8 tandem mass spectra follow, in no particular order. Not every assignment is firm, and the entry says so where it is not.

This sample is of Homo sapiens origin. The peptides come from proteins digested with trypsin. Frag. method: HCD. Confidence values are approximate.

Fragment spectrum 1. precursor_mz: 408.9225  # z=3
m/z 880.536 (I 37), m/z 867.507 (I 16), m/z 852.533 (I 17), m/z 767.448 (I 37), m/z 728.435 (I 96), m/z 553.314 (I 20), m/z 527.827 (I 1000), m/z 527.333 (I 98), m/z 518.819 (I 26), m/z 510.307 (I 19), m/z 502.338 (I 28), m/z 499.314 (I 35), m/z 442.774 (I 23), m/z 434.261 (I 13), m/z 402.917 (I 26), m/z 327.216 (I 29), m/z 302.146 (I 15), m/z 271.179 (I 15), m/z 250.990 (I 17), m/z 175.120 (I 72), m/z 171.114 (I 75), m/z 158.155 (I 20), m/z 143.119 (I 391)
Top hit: GLGLRPQ[+0.9840]TLLR - 99%
Mods: deamidation on Q7 | Share of listed intensity explained: 87% | Cleavages seen: 6 of 10 | Protein's organism: Homo sapiens
Peak annotations:
a2: 143.119
b2: 171.114
y1: 175.120
y2-NH3: 271.179
internal-GLR: 327.216
precursor-H2O+++: 402.917
y7-NH3++: 434.261
y7++: 442.774
y8++: 499.314
y4: 502.338
y9-H2O++: 518.819
y9++: 527.827
y6: 728.435
y7-NH3: 867.507

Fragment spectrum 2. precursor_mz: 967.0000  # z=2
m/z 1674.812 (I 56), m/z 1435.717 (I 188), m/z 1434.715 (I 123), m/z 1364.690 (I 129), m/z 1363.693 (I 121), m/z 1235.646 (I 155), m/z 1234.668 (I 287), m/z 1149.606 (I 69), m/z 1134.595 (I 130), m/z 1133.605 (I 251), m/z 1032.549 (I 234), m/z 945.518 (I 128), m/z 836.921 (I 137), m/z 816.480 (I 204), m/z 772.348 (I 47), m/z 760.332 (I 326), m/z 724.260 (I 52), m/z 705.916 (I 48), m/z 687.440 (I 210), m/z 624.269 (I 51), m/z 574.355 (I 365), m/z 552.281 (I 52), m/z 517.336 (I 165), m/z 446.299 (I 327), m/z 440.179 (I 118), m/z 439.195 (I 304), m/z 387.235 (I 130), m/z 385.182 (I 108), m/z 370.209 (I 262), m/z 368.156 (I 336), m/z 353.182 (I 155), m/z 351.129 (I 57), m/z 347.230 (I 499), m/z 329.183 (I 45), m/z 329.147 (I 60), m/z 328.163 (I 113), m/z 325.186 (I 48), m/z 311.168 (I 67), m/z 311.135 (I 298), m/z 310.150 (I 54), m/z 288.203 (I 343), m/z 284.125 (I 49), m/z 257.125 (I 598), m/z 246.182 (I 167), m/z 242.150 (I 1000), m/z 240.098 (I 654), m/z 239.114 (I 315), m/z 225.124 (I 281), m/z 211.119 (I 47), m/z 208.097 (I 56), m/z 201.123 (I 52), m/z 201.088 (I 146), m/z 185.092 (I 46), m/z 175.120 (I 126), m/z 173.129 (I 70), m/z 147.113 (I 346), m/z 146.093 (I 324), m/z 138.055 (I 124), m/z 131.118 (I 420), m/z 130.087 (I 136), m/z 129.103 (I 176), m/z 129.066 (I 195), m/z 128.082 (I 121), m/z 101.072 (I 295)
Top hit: IQQQAETTSEELGAVTVK selected as M+1 - 90%
Mods: none | Share of listed intensity explained: 63% | Cleavages seen: 16 of 17 | Protein's organism: Homo sapiens
Peak annotations:
Imm-Q: 101.072
internal-GA: 129.066
y1-H2O: 129.103
y1-NH3: 130.087
y1: 147.113
internal-VT-CO: 173.129
internal-AE: 201.088
internal-VT: 201.123
b2-NH3: 225.124
b2: 242.150
y2: 246.182
internal-QQ: 257.125
internal-QAE-H2O: 311.135
internal-QQA: 328.163
internal-QAE: 329.147
internal-GAVT: 329.183
y3: 347.230
b3-NH3: 353.182
b3: 370.209
internal-QQQ: 385.182
y4: 446.299
y5: 517.336
b5-NH3: 552.281
y6: 574.355
y7: 687.440
y8: 816.480
y16-H2O++: 836.921
y9: 945.518
y10: 1032.549
y11: 1133.605
y12: 1234.668
y13: 1363.693
y13 iso1: 1364.690
y14: 1434.715
y14 iso1: 1435.717

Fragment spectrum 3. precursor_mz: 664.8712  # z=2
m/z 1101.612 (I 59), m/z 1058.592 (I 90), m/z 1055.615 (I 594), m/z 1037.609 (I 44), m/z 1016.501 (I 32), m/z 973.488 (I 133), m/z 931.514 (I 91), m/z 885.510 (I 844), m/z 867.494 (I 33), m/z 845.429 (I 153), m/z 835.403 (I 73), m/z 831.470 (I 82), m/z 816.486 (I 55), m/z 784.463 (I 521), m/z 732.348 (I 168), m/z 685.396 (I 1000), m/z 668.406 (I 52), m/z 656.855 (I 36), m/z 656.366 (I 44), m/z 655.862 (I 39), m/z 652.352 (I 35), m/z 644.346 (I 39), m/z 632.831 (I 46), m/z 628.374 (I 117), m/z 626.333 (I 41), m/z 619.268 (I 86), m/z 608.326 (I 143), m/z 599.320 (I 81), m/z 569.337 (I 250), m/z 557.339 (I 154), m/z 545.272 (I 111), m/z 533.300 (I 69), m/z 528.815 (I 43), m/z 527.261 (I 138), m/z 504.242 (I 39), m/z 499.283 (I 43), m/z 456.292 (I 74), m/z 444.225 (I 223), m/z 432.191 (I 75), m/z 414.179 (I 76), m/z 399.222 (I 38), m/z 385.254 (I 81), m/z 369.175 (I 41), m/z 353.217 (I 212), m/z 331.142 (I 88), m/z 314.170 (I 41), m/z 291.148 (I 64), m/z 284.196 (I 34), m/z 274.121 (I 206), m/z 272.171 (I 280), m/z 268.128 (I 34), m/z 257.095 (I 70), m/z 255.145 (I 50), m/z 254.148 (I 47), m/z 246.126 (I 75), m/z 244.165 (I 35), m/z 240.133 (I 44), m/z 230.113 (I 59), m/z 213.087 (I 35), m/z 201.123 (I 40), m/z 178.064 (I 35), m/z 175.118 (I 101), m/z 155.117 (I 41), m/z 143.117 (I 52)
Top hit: LC[+57.0215]K[+42.0106]TVGATALPR - 99%
Mods: carbamidomethylation on C2 and acetylation on K3 | Share of listed intensity explained: 69% | Cleavages seen: 11 of 11 | Protein's organism: Homo sapiens
Peak annotations:
Imm-K(ac): 143.117
y1: 175.118
internal-TV: 201.123
internal-GAT: 230.113
a2: 246.126
y2-NH3: 255.145
y2: 272.171
b2: 274.121
internal-C[+57.0215]K[+42.0106]: 331.142
y3: 385.254
internal-C[+57.0215]K[+42.0106]T-H2O: 414.179
internal-C[+57.0215]K[+42.0106]T: 432.191
b3: 444.225
y4: 456.292
b4-H2O: 527.261
b4: 545.272
y5: 557.339
y11-H2O++: 599.320
y11++: 608.326
b5-H2O: 626.333
y6: 628.374
b5: 644.346
precursor-H2O++: 655.862
precursor-H2O++ iso1: 656.366
y7: 685.396
y8: 784.463
y9-H2O: 867.494
y9: 885.510
y10-H2O: 1037.609
y10: 1055.615

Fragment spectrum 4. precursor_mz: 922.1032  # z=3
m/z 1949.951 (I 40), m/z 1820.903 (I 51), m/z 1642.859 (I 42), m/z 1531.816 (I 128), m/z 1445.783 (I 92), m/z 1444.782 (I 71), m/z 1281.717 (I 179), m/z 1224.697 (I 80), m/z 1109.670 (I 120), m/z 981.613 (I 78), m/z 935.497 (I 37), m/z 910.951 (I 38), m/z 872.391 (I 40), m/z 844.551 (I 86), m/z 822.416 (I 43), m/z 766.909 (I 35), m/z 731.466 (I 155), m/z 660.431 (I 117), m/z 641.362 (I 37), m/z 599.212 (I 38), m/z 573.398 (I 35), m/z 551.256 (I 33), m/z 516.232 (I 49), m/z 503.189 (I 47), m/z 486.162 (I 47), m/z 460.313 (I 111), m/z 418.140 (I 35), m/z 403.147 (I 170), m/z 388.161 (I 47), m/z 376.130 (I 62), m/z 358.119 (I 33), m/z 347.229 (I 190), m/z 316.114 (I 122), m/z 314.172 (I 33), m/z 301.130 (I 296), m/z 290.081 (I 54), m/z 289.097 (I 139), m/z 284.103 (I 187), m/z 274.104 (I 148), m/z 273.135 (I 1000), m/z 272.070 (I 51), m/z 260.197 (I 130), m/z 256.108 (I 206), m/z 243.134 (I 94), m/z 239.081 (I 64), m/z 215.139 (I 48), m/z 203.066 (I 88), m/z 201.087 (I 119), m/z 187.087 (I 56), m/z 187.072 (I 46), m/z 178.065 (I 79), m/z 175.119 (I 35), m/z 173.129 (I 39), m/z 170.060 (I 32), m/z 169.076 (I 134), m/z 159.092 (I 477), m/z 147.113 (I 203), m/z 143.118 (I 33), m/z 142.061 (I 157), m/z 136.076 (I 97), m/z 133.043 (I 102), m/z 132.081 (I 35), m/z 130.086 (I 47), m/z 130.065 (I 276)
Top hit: NWSDAELEC[+57.0215]QSYGN[+0.9840]GAHLASILSLK - 98%
Mods: carbamidomethylation on C9 and deamidation on N14 | Share of listed intensity explained: 78% | Cleavages seen: 17 of 24 | Protein's organism: Homo sapiens
Peak annotations:
y1-NH3: 130.086
Imm-C(cam): 133.043
Imm-Y: 136.076
y1: 147.113
Imm-W: 159.092
internal-DA: 187.072
internal-AE: 201.087
internal-SD: 203.066
internal-EL-CO: 215.139
internal-EL: 243.134
y2: 260.197
internal-EC[+57.0215]-H2O: 272.070
a2: 273.135
internal-SDA: 274.104
b2-NH3: 284.103
internal-C[+57.0215]Q: 289.097
internal-EC[+57.0215]: 290.081
b2: 301.130
internal-AEL: 314.172
internal-DAE: 316.114
y3: 347.229
internal-C[+57.0215]QS-H2O: 358.119
internal-C[+57.0215]QS: 376.130
b3: 388.161
internal-SDAE: 403.147
internal-EC[+57.0215]Q: 418.140
y4: 460.313
b4-NH3: 486.162
b4: 503.189
y5: 573.398
y13++: 641.362
y6: 660.431
y7: 731.466
y8: 844.551
y9: 981.613
y11: 1109.670
y12: 1224.697
y13: 1281.717
y14: 1444.782
y14 iso1: 1445.783
y15: 1531.816
y16-NH3: 1642.859

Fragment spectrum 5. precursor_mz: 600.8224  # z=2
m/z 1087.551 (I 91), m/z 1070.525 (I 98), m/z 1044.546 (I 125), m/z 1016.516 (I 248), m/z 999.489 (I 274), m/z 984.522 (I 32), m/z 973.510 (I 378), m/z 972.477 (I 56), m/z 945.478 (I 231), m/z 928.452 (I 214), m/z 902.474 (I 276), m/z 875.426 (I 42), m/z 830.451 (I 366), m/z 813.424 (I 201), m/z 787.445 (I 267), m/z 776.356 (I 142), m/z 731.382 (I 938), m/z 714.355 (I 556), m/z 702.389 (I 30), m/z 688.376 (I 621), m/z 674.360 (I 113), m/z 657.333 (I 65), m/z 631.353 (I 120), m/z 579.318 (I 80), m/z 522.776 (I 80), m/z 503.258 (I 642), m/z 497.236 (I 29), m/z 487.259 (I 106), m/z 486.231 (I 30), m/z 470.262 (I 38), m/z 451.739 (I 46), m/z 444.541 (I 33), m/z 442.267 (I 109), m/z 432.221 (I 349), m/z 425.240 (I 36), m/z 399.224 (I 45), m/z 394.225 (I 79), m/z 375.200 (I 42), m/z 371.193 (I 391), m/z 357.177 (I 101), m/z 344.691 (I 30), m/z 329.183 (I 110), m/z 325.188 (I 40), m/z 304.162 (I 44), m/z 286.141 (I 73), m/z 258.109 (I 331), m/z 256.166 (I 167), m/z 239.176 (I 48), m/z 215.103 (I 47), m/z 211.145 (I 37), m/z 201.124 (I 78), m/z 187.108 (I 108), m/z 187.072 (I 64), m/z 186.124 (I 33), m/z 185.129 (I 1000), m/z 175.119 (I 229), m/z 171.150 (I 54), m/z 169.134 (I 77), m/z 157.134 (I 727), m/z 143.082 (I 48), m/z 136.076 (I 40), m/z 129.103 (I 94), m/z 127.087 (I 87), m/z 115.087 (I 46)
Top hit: LAADVGK[+43.0058]AGAER - 95%
Mods: carbamylation on K7 | Share of listed intensity explained: 70% | Cleavages seen: 11 of 11 | Protein's organism: Homo sapiens
Peak annotations:
internal-AA-CO: 115.087
internal-AA: 143.082
a2: 157.134
y1: 175.119
b2: 185.129
internal-AD: 187.072
internal-DV-CO: 187.108
internal-DV: 215.103
b3: 256.166
internal-AAD: 258.109
internal-ADV: 286.141
y2: 304.162
internal-AADV: 357.177
b4: 371.193
y3: 375.200
y4: 432.221
a5: 442.267
b5: 470.262
y5-NH3: 486.231
y5: 503.258
y6-NH3: 657.333
y6: 674.360
y7-NH3: 714.355
y7: 731.382
y8-NH3: 813.424
y8: 830.451
y9-NH3: 928.452
y9: 945.478
y10-NH3: 999.489
y10: 1016.516
y11-NH3: 1070.525
y11: 1087.551

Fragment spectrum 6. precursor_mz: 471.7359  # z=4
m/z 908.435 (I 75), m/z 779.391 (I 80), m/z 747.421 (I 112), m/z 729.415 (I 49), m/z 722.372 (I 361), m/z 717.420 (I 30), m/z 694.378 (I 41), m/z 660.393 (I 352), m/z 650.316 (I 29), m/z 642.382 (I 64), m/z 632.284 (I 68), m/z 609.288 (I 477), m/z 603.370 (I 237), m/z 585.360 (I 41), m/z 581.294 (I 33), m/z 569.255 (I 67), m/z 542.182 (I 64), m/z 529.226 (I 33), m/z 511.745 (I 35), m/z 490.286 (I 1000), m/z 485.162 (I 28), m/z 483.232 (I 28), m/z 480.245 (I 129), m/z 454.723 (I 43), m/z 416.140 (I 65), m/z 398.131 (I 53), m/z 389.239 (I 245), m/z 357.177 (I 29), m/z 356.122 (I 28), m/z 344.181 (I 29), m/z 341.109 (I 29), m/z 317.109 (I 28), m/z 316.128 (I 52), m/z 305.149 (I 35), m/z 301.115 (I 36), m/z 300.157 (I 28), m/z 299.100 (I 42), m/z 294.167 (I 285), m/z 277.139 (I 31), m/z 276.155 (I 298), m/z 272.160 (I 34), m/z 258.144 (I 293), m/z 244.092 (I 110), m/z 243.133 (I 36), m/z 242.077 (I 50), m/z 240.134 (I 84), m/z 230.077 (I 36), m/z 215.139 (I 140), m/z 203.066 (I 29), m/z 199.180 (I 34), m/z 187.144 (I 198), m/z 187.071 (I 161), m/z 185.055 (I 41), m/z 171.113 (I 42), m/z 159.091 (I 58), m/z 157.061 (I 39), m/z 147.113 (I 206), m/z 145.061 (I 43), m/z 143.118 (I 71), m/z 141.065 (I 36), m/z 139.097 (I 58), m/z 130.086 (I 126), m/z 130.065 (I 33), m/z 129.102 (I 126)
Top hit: RHWEIGEGGDSGLTIEK - 99%
Mods: none | Share of listed intensity explained: 89% | Cleavages seen: 15 of 16 | Protein's organism: Homo sapiens
Peak annotations:
y1-H2O: 129.102
y1-NH3: 130.086
internal-IG-CO: 143.118
internal-SG: 145.061
y1: 147.113
Imm-W: 159.091
internal-IG: 171.113
internal-DS-H2O: 185.055
internal-GE: 187.071
internal-LT-CO: 187.144
internal-DS: 203.066
internal-LT: 215.139
internal-GGD: 230.077
internal-EI: 243.133
internal-GEG: 244.092
y2-H2O: 258.144
internal-GLT: 272.160
y2: 276.155
b2-NH3: 277.139
b2: 294.167
internal-EIG: 300.157
internal-GEGG: 301.115
b4++: 305.149
internal-WE: 316.128
internal-GGDS: 317.109
internal-TIE: 344.181
internal-IGEG: 357.177
y3: 389.239
b7++: 454.723
b3: 480.245
b8++: 483.232
y4: 490.286
b9++: 511.745
b10++: 569.255
a4: 581.294
y5-H2O: 585.360
y5: 603.370
b4: 609.288
b12-H2O++: 632.284
y6-H2O: 642.382
y6: 660.393
a5: 694.378
b5: 722.372
y7-H2O: 729.415
y7: 747.421
b6: 779.391
b7: 908.435

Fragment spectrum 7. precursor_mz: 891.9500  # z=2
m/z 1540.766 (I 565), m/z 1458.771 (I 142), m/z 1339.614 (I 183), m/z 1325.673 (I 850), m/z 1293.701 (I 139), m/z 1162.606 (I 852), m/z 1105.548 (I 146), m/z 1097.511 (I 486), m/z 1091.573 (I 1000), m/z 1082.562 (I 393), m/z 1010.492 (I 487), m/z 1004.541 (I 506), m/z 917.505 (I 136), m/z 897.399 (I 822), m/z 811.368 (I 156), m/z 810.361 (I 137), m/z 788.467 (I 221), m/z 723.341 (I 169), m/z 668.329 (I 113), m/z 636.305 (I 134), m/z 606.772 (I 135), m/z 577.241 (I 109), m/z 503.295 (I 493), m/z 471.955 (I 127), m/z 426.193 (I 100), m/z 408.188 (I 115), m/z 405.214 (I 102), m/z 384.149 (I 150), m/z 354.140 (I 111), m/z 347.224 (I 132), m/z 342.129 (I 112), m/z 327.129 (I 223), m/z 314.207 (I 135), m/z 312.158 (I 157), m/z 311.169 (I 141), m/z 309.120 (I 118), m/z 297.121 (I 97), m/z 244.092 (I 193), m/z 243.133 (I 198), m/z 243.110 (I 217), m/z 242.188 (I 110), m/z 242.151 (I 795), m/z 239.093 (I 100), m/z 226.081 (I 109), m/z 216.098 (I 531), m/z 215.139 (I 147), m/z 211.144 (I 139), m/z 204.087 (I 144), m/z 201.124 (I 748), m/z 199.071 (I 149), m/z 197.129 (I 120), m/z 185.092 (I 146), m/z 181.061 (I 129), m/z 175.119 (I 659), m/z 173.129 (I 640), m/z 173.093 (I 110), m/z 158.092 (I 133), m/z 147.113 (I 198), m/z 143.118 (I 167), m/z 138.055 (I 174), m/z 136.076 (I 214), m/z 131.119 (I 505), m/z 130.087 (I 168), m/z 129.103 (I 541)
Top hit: LQSQYASSEATISQLR selected as M+1 - 60% / LQ[+0.9840]SQYASSEATISQLR - 25%
A deamidated peptide is hard to tell from a heavier isotope of the unmodified one.
Protein's organism: Homo sapiens
Peak annotations under the best match:
Imm-Y: 136.076
y1-NH3: 158.092
y1: 175.119
b2: 242.151
b3-H2O: 311.169
b3-NH3: 312.158
y4: 503.295
y7: 788.467
y8: 917.505
y9: 1004.541
y10: 1091.573
y11: 1162.606
y12: 1325.673
y14: 1540.766

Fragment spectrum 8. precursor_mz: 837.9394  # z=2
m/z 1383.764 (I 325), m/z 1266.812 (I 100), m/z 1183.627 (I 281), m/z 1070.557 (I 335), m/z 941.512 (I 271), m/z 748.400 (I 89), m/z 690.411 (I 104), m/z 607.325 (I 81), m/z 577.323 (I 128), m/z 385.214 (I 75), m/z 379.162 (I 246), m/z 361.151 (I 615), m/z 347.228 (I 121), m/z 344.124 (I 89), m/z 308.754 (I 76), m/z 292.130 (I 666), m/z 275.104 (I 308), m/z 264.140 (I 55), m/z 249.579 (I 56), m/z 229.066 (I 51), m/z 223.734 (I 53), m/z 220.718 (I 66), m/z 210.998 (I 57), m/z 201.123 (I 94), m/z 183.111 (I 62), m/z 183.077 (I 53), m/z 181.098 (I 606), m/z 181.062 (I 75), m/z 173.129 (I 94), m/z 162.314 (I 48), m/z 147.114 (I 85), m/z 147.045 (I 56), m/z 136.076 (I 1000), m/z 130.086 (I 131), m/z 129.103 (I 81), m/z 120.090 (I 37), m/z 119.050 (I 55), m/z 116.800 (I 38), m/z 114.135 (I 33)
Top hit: YQSILENHLTESIK - 99%
Mods: none | Share of listed intensity explained: 73% | Cleavages seen: 9 of 13 | Protein's organism: Homo sapiens
Peak annotations:
y1-H2O: 129.103
y1-NH3: 130.086
Imm-Y: 136.076
y1: 147.114
internal-SI-CO: 173.129
internal-SI: 201.123
a2: 264.140
b2-NH3: 275.104
b2: 292.130
y3: 347.228
b3-H2O: 361.151
b3: 379.162
y5: 577.323
y6: 690.411
y8: 941.512
y9: 1070.557
y10: 1183.627
y12: 1383.764